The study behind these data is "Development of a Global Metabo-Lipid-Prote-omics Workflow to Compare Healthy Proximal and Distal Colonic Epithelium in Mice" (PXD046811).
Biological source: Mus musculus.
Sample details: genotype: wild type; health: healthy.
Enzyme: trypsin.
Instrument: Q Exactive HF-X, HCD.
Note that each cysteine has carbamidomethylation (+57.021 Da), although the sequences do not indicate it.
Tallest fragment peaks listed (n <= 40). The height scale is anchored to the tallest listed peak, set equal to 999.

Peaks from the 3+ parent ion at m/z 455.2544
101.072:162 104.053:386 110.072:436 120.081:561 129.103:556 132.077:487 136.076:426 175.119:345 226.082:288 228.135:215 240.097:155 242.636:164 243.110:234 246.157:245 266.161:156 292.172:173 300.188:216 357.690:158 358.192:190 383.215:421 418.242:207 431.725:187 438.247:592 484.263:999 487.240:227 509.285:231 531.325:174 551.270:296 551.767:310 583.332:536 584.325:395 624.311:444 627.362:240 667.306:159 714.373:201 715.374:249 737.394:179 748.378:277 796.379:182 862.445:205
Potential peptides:
* KHFTILDAPGHK (0.90)
PTMs: none
Formula: C63H98N18O16
Theoretical neutral mass: 1362.7408 Da
Precursor error: +0.4 ppm
Share of listed intensity explained: 28%
Cleavages seen: 5 of 11
Precursor neutral mass: 1362.741 Da
Residues the ladder does not order: K1-H2, F3-I5, P9-K12
Fragment annotation: 438.247 y4 | 509.285 y5 | 624.311 y6 | 737.394 y7 | 266.161 b2 | 627.362 b5 | 129.103 y1-H2O | 110.072 imm. H | 120.081 imm. F
Probable co-eluting peptide: NQQEFMVTHAR (3+), giving 175.119 y1 | 243.110 b2 | 246.157 y2 | 383.215 y3 | 484.263 y4 | 583.332 y5 | 714.373 y6